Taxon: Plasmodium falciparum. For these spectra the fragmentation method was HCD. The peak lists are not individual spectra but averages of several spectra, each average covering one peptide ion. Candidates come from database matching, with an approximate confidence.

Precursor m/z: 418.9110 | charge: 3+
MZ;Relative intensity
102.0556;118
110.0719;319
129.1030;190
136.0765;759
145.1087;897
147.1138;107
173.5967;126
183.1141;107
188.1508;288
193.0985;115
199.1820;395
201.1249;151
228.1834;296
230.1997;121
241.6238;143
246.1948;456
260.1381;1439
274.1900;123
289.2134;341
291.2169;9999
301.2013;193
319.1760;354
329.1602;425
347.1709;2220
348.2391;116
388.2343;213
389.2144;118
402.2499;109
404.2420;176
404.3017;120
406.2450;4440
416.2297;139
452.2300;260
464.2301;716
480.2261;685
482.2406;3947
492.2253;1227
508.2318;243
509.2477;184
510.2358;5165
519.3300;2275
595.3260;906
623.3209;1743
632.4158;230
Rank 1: [iTRAQ4plex]-DSYLIIDK[iTRAQ4plex] (high, 99%)
Modifications: an iTRAQ 4-plex tag on the N-terminus and an iTRAQ 4-plex tag on K8
Bonds covered: 7 of 7
Marked peaks: y1 291.2169; y2 406.2450; y3 519.3300; y4 632.4158; b1 260.1381; b2 347.1709; b3 510.2358; b4 623.3209; y1-NH3 274.1900; y2-H2O 388.2343; y2-NH3 389.2144; b2-H2O 329.1602; b3-H2O 492.2253; a2 319.1760; a3 482.2406; a4 595.3260; imm(Y) 136.0765; cleaved tag 145.1087